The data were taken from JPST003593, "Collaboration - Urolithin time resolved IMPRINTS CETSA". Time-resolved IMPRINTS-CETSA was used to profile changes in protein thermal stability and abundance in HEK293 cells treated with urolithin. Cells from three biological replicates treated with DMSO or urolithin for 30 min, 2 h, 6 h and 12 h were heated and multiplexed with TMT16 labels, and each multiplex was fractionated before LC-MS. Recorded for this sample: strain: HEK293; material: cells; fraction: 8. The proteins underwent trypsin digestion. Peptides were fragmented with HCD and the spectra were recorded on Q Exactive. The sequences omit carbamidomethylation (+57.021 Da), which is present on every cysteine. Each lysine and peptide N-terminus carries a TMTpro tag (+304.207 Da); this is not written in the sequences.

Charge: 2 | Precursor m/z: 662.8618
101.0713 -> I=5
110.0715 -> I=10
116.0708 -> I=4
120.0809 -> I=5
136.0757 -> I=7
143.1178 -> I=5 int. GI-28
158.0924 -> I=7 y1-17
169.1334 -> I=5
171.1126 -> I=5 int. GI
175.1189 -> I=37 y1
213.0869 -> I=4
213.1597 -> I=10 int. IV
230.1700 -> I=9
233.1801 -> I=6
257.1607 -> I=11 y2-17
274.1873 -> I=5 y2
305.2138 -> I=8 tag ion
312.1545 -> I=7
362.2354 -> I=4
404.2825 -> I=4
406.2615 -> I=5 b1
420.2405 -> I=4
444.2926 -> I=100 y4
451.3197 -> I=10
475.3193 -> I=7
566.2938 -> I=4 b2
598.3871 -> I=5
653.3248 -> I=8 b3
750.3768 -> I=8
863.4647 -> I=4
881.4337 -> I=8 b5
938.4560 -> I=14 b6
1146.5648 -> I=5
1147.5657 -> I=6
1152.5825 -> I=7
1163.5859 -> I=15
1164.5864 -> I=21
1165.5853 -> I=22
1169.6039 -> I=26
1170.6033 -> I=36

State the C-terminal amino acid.
That is arginine (R).

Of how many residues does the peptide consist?
Residues: 9.

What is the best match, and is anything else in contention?
TCSLDGIVR (confidence 99%)

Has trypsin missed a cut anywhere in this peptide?
No missed cleavages.

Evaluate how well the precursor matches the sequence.
Theoretical m/z 662.8643; mass error -3.8 ppm.

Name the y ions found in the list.
y1, y2 and y4.

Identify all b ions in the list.
b1, b2, b3, b5 and b6.